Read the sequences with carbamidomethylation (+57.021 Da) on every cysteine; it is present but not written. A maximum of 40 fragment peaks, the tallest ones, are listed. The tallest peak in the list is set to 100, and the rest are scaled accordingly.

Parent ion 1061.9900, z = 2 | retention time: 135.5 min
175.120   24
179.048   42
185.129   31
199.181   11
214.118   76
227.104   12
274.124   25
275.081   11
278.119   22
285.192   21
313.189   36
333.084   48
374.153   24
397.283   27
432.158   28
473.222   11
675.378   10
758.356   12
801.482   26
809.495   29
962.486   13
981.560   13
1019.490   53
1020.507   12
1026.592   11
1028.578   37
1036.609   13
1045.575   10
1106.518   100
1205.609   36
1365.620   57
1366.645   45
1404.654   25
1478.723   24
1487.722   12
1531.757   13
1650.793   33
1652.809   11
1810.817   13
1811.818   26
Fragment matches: 179.048 -> y1 +C; 278.119 -> y2 +V; 962.486 -> y9; 1019.490 -> y10 +G; 1106.518 -> y11 +S; 1205.609 -> y12 +V; 1365.620 -> y13 +C; 1478.723 -> y14 +L; 1650.793 -> y16 +GD; 1810.817 -> y17 +C; 214.118 -> b3 +GGV; 313.189 -> b4 +V; 473.222 -> b5 +C; 758.356 -> b8 +GDL; 1404.654 -> b14; 285.192 -> a4; 274.124 -> int LC; 432.158 -> int VCGD; 1811.818 -> y17 isotope
Peptide call: GGVVCGDLCVSGSRPVTGSVC (confidence 99%)
Chemical formula: C84H143N27O31S3; Monoisotopic mass: 2121.9605 Da; Mass error: +2.3 ppm; Share of listed intensity explained: 60%; Backbone bonds with an ion: 12 of 20; Observed mass: 2121.965 Da

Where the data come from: Sample species: Homo sapiens. Sample details: material: eutopic endometrial stromal cells; method: SILAC spike-in standard, Q Exactive LC-MS/MS. Which fragmentation method? HCD.